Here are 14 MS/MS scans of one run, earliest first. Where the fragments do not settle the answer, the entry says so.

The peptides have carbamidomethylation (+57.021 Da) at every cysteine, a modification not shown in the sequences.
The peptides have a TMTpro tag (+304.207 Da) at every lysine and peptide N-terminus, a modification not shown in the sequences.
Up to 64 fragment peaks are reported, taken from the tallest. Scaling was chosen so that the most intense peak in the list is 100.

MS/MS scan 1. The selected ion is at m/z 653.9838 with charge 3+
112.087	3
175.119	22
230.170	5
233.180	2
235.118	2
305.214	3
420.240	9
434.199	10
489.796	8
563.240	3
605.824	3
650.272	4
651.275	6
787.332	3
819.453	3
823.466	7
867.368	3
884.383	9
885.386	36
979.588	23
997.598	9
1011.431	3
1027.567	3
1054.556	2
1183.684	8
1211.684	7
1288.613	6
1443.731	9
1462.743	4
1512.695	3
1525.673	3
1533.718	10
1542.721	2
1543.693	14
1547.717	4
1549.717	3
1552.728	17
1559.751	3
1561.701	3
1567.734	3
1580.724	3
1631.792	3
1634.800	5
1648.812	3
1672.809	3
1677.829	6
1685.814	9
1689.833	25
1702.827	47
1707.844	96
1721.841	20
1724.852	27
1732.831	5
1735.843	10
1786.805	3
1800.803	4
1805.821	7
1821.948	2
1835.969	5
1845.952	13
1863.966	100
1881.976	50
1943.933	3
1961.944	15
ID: DKGS(+79.97)PHSEGSDR
Estimated probability: 0.90
Share of listed intensity explained: 10%; Organism: Rattus norvegicus; Observed mass: 1958.930 Da
Identified fragments: 175.119: y1 | 434.199: y4 | 563.240: y5 | 650.272: y6 | 787.332: y7 | 884.383: y8 | 420.240: b1 | 489.796: b4-H3PO4++ | 112.087: imm(R-NH3) | 305.214: cleaved tag

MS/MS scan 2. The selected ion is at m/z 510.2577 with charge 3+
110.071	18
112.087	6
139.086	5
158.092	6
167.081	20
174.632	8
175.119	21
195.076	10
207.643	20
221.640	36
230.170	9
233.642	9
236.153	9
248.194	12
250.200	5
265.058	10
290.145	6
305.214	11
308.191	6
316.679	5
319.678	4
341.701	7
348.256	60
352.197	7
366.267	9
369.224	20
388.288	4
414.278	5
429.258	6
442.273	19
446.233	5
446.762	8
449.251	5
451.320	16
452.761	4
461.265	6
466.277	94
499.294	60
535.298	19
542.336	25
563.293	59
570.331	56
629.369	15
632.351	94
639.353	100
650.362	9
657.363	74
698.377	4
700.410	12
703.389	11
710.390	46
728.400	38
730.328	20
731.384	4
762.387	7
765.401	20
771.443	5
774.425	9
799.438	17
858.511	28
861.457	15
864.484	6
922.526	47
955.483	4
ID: HGASAAPS(+79.97)PPPR
Estimated probability: 0.99
Share of listed intensity explained: 68%; Organism: Rattus norvegicus; Observed mass: 1527.751 Da
Identified fragments: 175.119: y1 | 369.224: y3 | 466.277: y4 | 233.642: y4++ | 730.328: y6 | 442.273: b1 | 221.640: b1++ | 499.294: b2 | 570.331: b3 | 657.363: b4 | 728.400: b5 | 799.438: b6 | 158.092: y1-NH3 | 352.197: y3-NH3 | 449.251: y4-NH3 | 535.298: y5-H3PO4 | 632.351: y6-H3PO4 | 316.679: y6-H3PO4++ | 703.389: y7-H3PO4 | 774.425: y8-H3PO4 | 861.457: y9-H3PO4 | 639.353: b4-H2O | 710.390: b5-H2O | 414.278: a1 | 542.336: a3 | 629.369: a4 | 700.410: a5 | 771.443: a6 | 265.058: internal PS(+79.97) | 110.071: imm(H) | 112.087: imm(R-NH3) | 305.214: cleaved tag

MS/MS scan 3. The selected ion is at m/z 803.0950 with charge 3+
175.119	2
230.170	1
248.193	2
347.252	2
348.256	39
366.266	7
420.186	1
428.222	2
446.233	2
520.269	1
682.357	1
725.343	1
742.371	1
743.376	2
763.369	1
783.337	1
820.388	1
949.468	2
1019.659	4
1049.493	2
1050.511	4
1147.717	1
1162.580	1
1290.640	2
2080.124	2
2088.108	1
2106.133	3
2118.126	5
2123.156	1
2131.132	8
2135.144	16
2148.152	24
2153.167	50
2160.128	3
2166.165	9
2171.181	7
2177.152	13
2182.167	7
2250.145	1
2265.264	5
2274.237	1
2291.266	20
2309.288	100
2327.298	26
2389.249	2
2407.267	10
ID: RKGS(+79.97)QITQQSTNQSR
Estimated probability: 0.90
Share of listed intensity explained: 6%; Organism: Rattus norvegicus; Observed mass: 2406.263 Da
Identified fragments: 175.119: y1 | 820.388: y7 | 1049.493: y9 | 1162.580: y10 | 1290.640: y11 | 1019.659: b4-H3PO4 | 1147.717: b5-H3PO4 | 2407.267: p

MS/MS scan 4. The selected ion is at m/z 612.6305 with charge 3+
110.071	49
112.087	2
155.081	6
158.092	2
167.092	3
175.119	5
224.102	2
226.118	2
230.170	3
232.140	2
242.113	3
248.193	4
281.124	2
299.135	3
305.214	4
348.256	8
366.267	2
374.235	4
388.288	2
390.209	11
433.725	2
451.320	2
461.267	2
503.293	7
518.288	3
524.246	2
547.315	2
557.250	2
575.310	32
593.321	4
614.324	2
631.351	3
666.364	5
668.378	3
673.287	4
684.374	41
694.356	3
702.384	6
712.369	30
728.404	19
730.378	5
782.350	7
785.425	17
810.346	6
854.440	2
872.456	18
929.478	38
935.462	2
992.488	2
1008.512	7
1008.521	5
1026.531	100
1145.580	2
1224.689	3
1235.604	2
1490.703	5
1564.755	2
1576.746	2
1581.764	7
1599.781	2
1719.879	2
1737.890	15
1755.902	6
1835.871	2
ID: S(+79.97)SGGHPGSGPQLGTGR
Estimated probability: 0.80
Not ruled out: SS(+79.97)GGHPGSGPQLGTGR, probability 0.20
The doubt is over which residue is modified.
Organism: Rattus norvegicus; Observed mass: 1834.870 Da
Identified fragments for the leading candidate: 175.119: y1 | 232.140: y2 | 390.209: y4 | 503.293: y5 | 631.351: y6 | 728.404: y7 | 785.425: y8 | 872.456: y9 | 929.478: y10 | 1026.531: y11 | 673.287: b4 | 810.346: b5 | 158.092: y1-NH3 | 614.324: y6-NH3 | 854.440: y9-H2O | 1008.521: y11-H2O | 1145.580: y12-H2O | 461.267: b2-H3PO4 | 518.288: b3-H3PO4 | 575.310: b4-H3PO4 | 712.369: b5-H3PO4 | 433.725: b7-H3PO4++ | 1235.604: b11-H3PO4 | 782.350: a5 | 1835.871: p | 155.081: internal PG | 224.102: internal PGS-H2O | 226.118: internal PQ | 242.113: internal PGS | 299.135: internal PGSG | 524.246: internal PGSGPQ | 110.071: imm(H) | 112.087: imm(R-NH3) | 305.214: cleaved tag

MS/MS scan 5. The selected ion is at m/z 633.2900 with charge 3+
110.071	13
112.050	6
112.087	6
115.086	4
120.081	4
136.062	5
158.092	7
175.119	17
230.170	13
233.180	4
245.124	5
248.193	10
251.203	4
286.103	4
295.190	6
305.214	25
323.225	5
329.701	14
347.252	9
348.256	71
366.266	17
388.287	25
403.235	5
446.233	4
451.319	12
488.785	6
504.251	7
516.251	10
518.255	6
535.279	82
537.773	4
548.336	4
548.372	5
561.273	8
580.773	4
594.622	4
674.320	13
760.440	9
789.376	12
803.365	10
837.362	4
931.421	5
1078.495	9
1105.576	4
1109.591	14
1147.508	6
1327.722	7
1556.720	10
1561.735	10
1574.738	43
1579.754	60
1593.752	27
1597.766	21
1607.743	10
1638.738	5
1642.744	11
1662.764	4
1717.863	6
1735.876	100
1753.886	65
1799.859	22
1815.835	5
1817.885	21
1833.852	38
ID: QRS(+79.97)FQESM(+15.99)GQGSR
Estimated probability: 0.90
Share of listed intensity explained: 15%; Organism: Rattus norvegicus; Observed mass: 1896.848 Da
Identified fragments: 175.119: y1 | 504.251: y5 | 295.190: b2++ | 516.251: b5++ | 580.773: b6++ | 158.092: y1-NH3 | 245.124: y2-NH3 | 674.320: y7-CH4SO | 803.365: y8-CH4SO | 931.421: y9-CH4SO | 1078.495: y10-CH4SO | 329.701: b3-H3PO4++ | 403.235: b4-H3PO4++ | 112.087: imm(R-NH3) | 120.081: imm(F) | 305.214: cleaved tag

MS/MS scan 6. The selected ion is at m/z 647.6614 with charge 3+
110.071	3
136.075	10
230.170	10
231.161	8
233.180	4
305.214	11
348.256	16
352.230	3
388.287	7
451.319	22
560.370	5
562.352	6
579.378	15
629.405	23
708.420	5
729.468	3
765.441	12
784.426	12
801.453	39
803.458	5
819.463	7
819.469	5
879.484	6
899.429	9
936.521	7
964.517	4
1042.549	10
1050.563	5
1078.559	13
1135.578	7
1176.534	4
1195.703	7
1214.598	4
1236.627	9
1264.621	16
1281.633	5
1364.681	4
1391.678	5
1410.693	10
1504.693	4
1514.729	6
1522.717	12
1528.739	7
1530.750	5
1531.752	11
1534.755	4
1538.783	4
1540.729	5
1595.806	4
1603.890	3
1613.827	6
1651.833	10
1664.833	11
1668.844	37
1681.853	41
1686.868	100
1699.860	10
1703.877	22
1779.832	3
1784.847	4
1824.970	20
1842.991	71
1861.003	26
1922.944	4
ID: RVS(+79.97)GDYNGEQK
Estimated probability: 0.99
Share of listed intensity explained: 28%; Organism: Rattus norvegicus; Observed mass: 1939.962 Da
Identified fragments: 451.319: y1 | 579.378: y2 | 708.420: y3 | 765.441: y4 | 879.484: y5 | 1042.549: y6 | 1214.598: y8 | 231.161: b1++ | 899.429: b5 | 1176.534: b7 | 562.352: y2-NH3 | 629.405: b3-H3PO4 | 801.453: b5-H3PO4 | 964.517: b6-H3PO4 | 1078.559: b7-H3PO4 | 1135.578: b8-H3PO4 | 1264.621: b9-H3PO4 | 136.075: imm(Y) | 305.214: cleaved tag

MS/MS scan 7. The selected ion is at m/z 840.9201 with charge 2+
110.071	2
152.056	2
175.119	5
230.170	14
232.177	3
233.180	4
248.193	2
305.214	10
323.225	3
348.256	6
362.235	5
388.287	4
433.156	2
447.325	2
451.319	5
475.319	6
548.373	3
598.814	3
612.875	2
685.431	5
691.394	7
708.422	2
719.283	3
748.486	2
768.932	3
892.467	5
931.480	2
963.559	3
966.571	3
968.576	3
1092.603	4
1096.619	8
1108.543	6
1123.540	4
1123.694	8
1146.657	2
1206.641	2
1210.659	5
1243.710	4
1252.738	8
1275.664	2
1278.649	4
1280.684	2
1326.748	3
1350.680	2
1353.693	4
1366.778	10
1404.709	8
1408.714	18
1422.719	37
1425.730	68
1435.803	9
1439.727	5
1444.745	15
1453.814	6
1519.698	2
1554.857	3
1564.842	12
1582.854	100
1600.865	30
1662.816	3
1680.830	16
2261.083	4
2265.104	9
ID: GLSEKENS(+79.97)E
Estimated probability: 0.90
Share of listed intensity explained: 17%; Organism: Rattus norvegicus; Observed mass: 1679.826 Da
Identified fragments: 362.235: b1 | 475.319: b2 | 691.394: b4 | 1123.694: b5 | 1252.738: b6 | 1366.778: b7 | 892.467: y5-H3PO4 | 1108.543: y7-H3PO4 | 1435.803: b8-H3PO4 | 447.325: a2 | 1680.830: p | 305.214: cleaved tag

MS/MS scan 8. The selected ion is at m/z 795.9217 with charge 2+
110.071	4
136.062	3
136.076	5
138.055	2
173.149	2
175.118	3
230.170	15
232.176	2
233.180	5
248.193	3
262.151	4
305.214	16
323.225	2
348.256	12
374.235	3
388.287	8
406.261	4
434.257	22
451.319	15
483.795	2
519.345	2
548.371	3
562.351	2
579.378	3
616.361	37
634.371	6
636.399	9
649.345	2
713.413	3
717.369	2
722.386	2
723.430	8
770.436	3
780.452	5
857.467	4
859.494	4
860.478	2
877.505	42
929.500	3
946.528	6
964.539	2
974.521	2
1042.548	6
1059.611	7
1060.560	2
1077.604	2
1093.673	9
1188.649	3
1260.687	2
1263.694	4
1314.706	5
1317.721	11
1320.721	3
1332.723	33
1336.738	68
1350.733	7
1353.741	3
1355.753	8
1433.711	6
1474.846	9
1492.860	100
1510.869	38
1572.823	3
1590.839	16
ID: ELS(+79.97)PGSGQK
Estimated probability: 0.99
Share of listed intensity explained: 34%; Organism: Rattus norvegicus; Observed mass: 1589.829 Da
Identified fragments: 451.319: y1 | 579.378: y2 | 636.399: y3 | 723.430: y4 | 780.452: y5 | 877.505: y6 | 434.257: b1 | 562.351: y2-NH3 | 859.494: y6-H2O | 860.478: y6-NH3 | 946.528: y7-H3PO4 | 1059.611: y8-H3PO4 | 616.361: b3-H3PO4 | 713.413: b4-H3PO4 | 770.436: b5-H3PO4 | 857.467: b6-H3PO4 | 1042.548: b8-H3PO4 | 406.261: a1 | 519.345: a2 | 1590.839: p | 305.214: cleaved tag

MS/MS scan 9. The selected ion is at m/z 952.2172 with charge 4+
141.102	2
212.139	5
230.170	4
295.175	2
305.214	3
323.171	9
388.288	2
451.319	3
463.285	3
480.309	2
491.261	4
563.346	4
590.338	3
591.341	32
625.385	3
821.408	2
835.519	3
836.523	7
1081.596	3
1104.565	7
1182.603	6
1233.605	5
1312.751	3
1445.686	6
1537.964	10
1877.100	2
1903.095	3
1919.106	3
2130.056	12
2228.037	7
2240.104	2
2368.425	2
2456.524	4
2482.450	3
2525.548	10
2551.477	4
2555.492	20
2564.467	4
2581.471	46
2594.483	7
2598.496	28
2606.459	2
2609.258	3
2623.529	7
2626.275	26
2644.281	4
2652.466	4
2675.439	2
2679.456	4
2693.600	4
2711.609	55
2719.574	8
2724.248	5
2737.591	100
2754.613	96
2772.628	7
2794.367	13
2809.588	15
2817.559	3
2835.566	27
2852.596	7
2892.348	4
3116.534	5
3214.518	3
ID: TGQPPQPAPSGQQPPRPPAS(+79.97)PDEPSVAASSVGSSR
Estimated probability: 0.85
Share of listed intensity explained: 12%; Organism: Rattus norvegicus; Observed mass: 3804.840 Da
Identified fragments: 821.408: y9 | 1104.565: y12 | 1233.605: y13 | 1445.686: y15 | 2228.037: y22 | 463.285: b2 | 591.341: b3 | 1081.596: b8 | 2130.056: y22-H3PO4 | 563.346: a3 | 305.214: cleaved tag

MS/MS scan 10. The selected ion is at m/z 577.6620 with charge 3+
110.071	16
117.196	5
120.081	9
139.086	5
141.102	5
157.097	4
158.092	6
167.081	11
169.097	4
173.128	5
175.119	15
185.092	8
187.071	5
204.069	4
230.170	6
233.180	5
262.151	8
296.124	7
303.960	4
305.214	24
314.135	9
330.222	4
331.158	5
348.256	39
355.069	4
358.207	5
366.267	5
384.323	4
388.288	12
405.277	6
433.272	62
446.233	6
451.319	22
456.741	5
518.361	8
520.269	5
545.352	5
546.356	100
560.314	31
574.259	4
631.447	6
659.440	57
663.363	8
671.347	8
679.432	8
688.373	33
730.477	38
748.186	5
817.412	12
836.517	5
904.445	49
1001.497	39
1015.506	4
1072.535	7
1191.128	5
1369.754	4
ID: QLIAPSEQGGALSR
Estimated probability: 0.99
Share of listed intensity explained: 72%; Organism: Rattus norvegicus; Observed mass: 1729.964 Da
Identified fragments: 175.119: y1 | 262.151: y2 | 560.314: y6 | 688.373: y7 | 817.412: y8 | 904.445: y9 | 1001.497: y10 | 1072.535: y11 | 433.272: b1 | 546.356: b2 | 659.440: b3 | 730.477: b4 | 158.092: y1-NH3 | 358.207: y3-NH3 | 671.347: y7-NH3 | 405.277: a1 | 518.361: a2 | 631.447: a3 | 141.102: internal AP-CO | 157.097: internal PS-CO | 167.081: internal PS-H2O | 169.097: internal AP | 185.092: internal PS | 296.124: internal PSE-H2O | 314.135: internal PSE | 305.214: cleaved tag

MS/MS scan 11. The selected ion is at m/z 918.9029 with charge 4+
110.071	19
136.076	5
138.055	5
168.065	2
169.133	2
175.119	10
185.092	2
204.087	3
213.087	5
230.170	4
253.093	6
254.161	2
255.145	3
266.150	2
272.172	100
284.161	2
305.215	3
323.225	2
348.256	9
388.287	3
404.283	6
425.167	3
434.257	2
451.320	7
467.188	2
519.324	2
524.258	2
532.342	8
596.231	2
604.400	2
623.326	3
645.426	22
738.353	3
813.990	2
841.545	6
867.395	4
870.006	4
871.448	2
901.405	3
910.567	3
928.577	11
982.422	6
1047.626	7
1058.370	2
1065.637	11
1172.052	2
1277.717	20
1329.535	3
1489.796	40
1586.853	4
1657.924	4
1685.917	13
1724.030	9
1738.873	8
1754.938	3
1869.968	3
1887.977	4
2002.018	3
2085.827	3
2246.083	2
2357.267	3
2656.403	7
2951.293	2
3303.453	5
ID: VQIPVSHPDPDPVSDNEDDS(+79.97)YDEDVHDPR
Estimated probability: 0.95
Not ruled out: VQIPVSHPDPDPVS(+79.97)DNEDDSYDEDVHDPR, probability 0.05
The doubt is over which residue is modified.
Share of listed intensity explained: 81%; Organism: Rattus norvegicus; Observed mass: 3671.582 Da
Identified fragments for the leading candidate: 175.119: y1 | 272.172: y2 | 524.258: y4 | 623.326: y5 | 738.353: y6 | 867.395: y7 | 982.422: y8 | 404.283: b1 | 532.342: b2 | 645.426: b3 | 841.545: b5 | 928.577: b6 | 1065.637: b7 | 1277.717: b9 | 1489.796: b11 | 1586.853: b12 | 1685.917: b13 | 1887.977: b15 | 2002.018: b16 | 2246.083: b18 | 254.161: y2-H2O | 255.145: y2-NH3 | 1329.535: y11-H3PO4 | 2085.827: y18-H3PO4 | 910.567: b6-H2O | 1047.626: b7-H2O | 1754.938: b14-H2O | 1869.968: b15-H2O | 1172.052: b19-H2O++ | 3303.453: b27-H3PO4 | 1657.924: a13 | 185.092: internal PD-CO | 213.087: internal PD | 253.093: internal HD | 266.150: internal PVS-H2O | 284.161: internal PVS | 425.167: internal PDPD | 467.188: internal DVHD | 110.071: imm(H) | 136.076: imm(Y) | 305.215: cleaved tag

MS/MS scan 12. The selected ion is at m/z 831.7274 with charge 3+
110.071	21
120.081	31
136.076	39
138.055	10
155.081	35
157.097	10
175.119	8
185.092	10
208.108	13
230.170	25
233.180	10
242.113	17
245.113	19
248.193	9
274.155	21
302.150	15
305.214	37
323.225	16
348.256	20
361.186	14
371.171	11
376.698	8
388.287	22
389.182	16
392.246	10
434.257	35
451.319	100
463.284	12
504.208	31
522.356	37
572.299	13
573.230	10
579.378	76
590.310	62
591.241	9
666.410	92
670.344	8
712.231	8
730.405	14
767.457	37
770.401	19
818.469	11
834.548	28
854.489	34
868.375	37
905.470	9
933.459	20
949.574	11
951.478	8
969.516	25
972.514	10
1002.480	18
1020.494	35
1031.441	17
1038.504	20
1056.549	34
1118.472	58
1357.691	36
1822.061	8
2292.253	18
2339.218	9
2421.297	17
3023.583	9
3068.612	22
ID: ESS(+79.97)PTYSPGFSDSTSGAK
Estimated probability: 0.85
Not ruled out: ES(+79.97)SPTYSPGFSDSTSGAK, probability 0.15
The doubt is over which residue is modified.
Share of listed intensity explained: 64%; Organism: Rattus norvegicus; Observed mass: 2492.160 Da
Identified fragments for the leading candidate: 451.319: y1 | 522.356: y2 | 579.378: y3 | 666.410: y4 | 767.457: y5 | 854.489: y6 | 969.516: y7 | 1056.549: y8 | 1357.691: y11 | 434.257: b1 | 670.344: y11-H2O++ | 590.310: b3-H3PO4 | 868.375: b5-H2O | 951.478: b6-H3PO4 | 1031.441: b6-H2O | 1038.504: b7-H3PO4 | 1118.472: b7-H2O | 155.081: internal PG | 157.097: internal SP-CO | 185.092: internal SP | 242.113: internal SPG | 302.150: internal PGF | 389.182: internal SPGF | 504.208: internal PGFSD | 591.241: internal PGFSDS | 120.081: imm(F) | 136.076: imm(Y) | 305.214: cleaved tag

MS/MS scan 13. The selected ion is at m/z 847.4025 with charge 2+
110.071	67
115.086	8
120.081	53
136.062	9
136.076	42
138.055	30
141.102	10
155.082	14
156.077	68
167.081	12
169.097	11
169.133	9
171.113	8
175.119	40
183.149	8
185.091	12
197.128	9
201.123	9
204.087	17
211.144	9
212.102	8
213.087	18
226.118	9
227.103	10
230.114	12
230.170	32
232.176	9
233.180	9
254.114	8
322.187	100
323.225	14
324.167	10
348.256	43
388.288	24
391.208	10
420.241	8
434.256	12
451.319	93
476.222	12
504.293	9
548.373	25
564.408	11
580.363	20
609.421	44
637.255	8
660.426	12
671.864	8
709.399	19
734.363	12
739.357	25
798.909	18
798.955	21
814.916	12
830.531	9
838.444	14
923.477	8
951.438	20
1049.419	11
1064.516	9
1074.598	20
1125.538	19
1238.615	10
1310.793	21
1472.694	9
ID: ELLGLEDES(+79.97)PAH
Estimated probability: 0.99
Share of listed intensity explained: 16%; Organism: Rattus norvegicus; Observed mass: 1692.790 Da
Identified fragments: 156.077: y1 | 324.167: y3 | 434.256: b1 | 660.426: b3 | 830.531: b5 | 1074.598: b7 | 637.255: y6-H3PO4 | 110.071: imm(H)

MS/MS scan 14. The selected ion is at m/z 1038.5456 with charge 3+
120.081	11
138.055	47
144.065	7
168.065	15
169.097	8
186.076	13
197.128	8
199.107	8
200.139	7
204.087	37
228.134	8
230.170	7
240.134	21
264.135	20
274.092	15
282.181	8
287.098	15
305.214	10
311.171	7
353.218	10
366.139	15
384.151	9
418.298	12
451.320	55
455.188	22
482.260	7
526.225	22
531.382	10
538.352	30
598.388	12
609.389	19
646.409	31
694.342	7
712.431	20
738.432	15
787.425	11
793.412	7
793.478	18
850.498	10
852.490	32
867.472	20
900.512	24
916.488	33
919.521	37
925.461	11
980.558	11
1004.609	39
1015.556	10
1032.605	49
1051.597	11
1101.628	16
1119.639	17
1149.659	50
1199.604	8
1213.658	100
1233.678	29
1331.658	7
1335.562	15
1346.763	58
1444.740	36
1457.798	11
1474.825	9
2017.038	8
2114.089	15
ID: LLDFGS(+79.97)LSNLQVTQPTVGM(+15.99)NFK
Estimated probability: 0.98
Share of listed intensity explained: 54%; Observed mass: 3112.615 Da
Identified fragments: 451.320: y1 | 598.388: y2 | 712.431: y3 | 916.488: y5 | 1015.556: y6 | 1213.658: y8 | 418.298: b1 | 531.382: b2 | 646.409: b3 | 793.478: b4 | 850.498: b5 | 1331.658: b9 | 1444.740: b10 | 852.490: y5-CH4SO | 1149.659: y8-CH4SO | 919.521: b6-H3PO4 | 1032.605: b7-H3PO4 | 1119.639: b8-H3PO4 | 1199.604: b8-H2O | 1233.678: b9-H3PO4 | 1346.763: b10-H3PO4 | 1474.825: b11-H3PO4 | 199.107: internal PT | 200.139: internal NL-CO | 228.134: internal NL | 120.081: imm(F) | 305.214: cleaved tag

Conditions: The sample was prepared from Rattus norvegicus. Experimental condition: material: hippocampus; time: aged (70 weeks old at start); extract: phosphopeptide enrichment; tmt mix: ethanol gavage and water gavage rats; fraction: 5. Proteolytic enzyme: trypsin. Measured on Q Exactive HF.